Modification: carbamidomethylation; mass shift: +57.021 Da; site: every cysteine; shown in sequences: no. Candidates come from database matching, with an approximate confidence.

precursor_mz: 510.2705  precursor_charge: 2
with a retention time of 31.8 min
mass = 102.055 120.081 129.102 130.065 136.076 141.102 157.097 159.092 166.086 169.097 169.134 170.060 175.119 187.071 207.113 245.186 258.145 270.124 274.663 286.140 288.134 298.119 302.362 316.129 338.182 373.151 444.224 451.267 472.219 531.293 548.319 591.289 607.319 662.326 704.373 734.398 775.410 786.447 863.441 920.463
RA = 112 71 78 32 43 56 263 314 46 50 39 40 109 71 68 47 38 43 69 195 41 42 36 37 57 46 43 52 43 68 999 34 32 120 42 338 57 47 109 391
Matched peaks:
  175.119 y1
  338.182 y2
  451.267 y3
  548.319 y4
  274.663 y4 2+
  734.398 y5
  863.441 y6
  920.463 y7
  157.097 b2
  286.140 b3
  472.219 b4
  531.293 y4-NH3
  129.102 a2
  258.145 a3
  444.224 a4
  187.071 internal GE
  288.134 internal EW-CO
  298.119 internal EW-H2O
  316.129 internal EW
  373.151 internal GEW
  102.055 imm E
  136.076 imm Y
  159.092 imm W
Peptide candidates:
1. VGEWPLYR (confidence 0.99)
Molecular formula: C49H70N12O12
Theoretical neutral mass: 1018.5236 Da
Precursor mass error: +2.8 ppm
Intensity explained: 81%
Cleavages seen: 7 of 7
Observed mass: 1018.526 Da

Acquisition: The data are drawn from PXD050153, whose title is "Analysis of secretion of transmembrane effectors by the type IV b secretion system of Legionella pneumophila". Sample: Legionella pneumophila. The study asks how transmembrane-domain effectors of Legionella pneumophila are secreted by the type IVb (Dot/Icm) secretion system. Bacterial crude membranes were separated on a sucrose density gradient into 12 fractions, and fractions were analysed by in-gel digestion and LC-MS/MS to profile effector localisation. Some inner membrane samples were urea-extracted before analysis. The digesting enzyme was trypsin. Fragmentation by HCD; spectra measured on Q Exactive.